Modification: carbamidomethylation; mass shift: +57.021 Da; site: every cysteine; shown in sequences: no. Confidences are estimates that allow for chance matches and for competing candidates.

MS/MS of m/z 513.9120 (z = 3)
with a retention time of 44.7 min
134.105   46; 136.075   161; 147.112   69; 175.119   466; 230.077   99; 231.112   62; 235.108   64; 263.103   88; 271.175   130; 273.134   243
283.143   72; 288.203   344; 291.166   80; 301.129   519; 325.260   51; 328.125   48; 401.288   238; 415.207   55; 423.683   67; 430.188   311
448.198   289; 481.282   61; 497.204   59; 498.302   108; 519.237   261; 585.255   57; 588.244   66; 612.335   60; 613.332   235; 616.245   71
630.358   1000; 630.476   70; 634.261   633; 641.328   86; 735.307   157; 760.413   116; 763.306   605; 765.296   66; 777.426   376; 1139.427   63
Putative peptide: HYFADEFDNLIR
Estimated confidence: secure
Modifications: none; Chemical formula: C71H98N18O21; Precursor mass error: -0.8 ppm; Matched intensity: 83%; Cleavages seen: 9 of 11; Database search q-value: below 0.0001; Protein: Midasin (MDN1, Q12019); Position in protein: 2708-2719; Stretches of unproven order: H1-Y2, D8-N9
Marked peaks: immonium Y (136.075) | y1+ (175.119) | int DN (230.077) | int FD-CO (235.108) | int FD (263.103) | y2-NH3+ (271.175) | a2+ (273.134) | y2+ (288.203) | b2+ (301.129) | y3+ (401.288) | b3-H2O+ (430.188) | b3+ (448.198) | int YFAD (497.204) | y4-NH3+ (498.302) | b4+ (519.237) | y5-NH3+ (613.332) | y5+ (630.358) | b5+ (634.261) | a6+ (735.307) | b6+ (763.306) | y6+ (777.426)

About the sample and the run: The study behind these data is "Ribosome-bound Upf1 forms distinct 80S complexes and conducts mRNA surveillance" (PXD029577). Taxon: Saccharomyces cerevisiae. The study asks when and how the nonsense-mediated mRNA decay factors Upf1, Upf2 and Upf3 associate with ribosomes in yeast. FLAG-tagged wild-type and mutant Upf proteins were immunopurified with their bound ribosomes, and the input and immunopurified ribosome fractions were analysed by mass spectrometry. Biological triplicates of each strain were measured in technical triplicate. Proteolysis was carried out with trypsin.